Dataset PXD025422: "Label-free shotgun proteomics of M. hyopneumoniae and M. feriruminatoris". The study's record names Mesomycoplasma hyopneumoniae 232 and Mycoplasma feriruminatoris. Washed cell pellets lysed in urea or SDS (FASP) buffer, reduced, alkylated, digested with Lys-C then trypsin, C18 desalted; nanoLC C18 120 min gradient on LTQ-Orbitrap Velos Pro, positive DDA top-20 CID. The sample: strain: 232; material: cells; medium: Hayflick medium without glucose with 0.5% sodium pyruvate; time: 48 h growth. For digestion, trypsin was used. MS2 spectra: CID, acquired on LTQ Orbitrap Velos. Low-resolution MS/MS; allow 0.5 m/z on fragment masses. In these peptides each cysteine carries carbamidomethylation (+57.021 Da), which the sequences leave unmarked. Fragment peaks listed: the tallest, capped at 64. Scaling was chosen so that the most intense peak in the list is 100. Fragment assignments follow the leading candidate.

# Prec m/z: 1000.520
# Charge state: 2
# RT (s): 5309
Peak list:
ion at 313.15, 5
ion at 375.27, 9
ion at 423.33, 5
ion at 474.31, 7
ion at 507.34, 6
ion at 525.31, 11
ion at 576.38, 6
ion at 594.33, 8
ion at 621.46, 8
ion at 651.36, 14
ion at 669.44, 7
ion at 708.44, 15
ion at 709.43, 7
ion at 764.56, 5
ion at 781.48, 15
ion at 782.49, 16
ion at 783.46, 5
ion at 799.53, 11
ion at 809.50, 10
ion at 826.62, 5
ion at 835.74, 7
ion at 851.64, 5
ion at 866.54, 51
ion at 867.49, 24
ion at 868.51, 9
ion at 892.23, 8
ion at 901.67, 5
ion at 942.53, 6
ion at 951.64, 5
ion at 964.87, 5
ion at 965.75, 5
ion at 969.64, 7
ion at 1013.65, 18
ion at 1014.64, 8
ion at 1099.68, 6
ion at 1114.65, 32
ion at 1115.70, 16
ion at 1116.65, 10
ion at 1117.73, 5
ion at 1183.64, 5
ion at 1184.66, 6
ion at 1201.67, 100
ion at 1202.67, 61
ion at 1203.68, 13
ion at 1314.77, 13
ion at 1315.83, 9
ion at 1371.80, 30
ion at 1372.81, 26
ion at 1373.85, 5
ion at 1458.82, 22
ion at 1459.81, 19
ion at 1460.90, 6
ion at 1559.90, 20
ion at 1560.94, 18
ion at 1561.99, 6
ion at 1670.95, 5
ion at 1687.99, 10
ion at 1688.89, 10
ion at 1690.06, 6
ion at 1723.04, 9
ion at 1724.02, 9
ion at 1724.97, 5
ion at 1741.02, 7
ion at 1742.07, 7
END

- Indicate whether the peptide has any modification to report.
  None to report.

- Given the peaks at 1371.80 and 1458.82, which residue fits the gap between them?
  gap=87.02; residue=serine (S); residue mass=87.03

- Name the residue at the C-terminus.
  Lysine, symbol K.

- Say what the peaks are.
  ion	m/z
b3+	313.15
y3+	375.27
b4-H2O+	423.33
y4+	474.31
y9++	507.34
b5-NH3+	525.31
y5+	621.46
b7-NH3+	669.44
y6+	708.44
y6+ M+1	709.43
b8-H2O+	781.48
b8-NH3+	782.49
b8-NH3+ M+1	783.46
b8+	799.53
y7+	809.50
y8+	866.54
y8+ M+1	867.49
y17-H2O++	892.23
b10-H2O+	969.64
y9+	1013.65
y9+ M+1	1014.64
y10+	1114.65
y10+ M+1	1115.70
y11-H2O+	1183.64
y11-NH3+	1184.66
y11+	1201.67
y11+ M+1	1202.67
y12+	1314.77
y12+ M+1	1315.83
y13+	1371.80
y13+ M+1	1372.81
y14+	1458.82
y14+ M+1	1459.81
y15+	1559.90
y15+ M+1	1560.94
y16-NH3+	1670.95
y16+	1687.99
y16+ M+1	1688.89
b17-H2O+	1723.04
b17-H2O+ M+1	1724.02
b17+	1741.02
b17+ M+1	1742.07

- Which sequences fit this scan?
  QAIQTSGISTFGTSFVDIK
Estimated probability: 99%